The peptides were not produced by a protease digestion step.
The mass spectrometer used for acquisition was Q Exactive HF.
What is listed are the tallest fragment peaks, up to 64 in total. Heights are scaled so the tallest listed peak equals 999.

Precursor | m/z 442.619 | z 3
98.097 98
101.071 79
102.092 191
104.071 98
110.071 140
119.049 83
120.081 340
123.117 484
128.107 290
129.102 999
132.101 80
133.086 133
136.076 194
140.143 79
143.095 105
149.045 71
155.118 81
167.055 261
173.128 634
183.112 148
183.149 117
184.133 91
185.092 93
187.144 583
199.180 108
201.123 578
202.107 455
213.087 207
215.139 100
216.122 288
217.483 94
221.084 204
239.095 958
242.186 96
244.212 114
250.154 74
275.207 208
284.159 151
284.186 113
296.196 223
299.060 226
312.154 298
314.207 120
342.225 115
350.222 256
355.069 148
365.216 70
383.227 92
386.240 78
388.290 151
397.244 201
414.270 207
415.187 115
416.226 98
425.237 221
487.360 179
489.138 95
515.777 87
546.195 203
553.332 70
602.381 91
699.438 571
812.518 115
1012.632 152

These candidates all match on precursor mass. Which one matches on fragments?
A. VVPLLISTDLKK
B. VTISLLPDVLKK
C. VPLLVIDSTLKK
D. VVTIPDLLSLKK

B
Matched b and y ions per candidate: 3 for A, 10 for B, 2 for C and 2 for D.

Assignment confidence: 99%
Annotated peaks:
129.10: y1-H2O
173.13: a2
201.12: b2
699.44: y6
312.15: int PDV
350.22: y6(2+)
296.20: b3-H2O
425.24: int LPDV
275.21: y2
487.36: y4
1012.63: y9
388.29: y3
183.11: b2-H2O
314.21: b3
812.52: y7
383.23: b4-H2O
602.38: y5
553.33: int PDVLK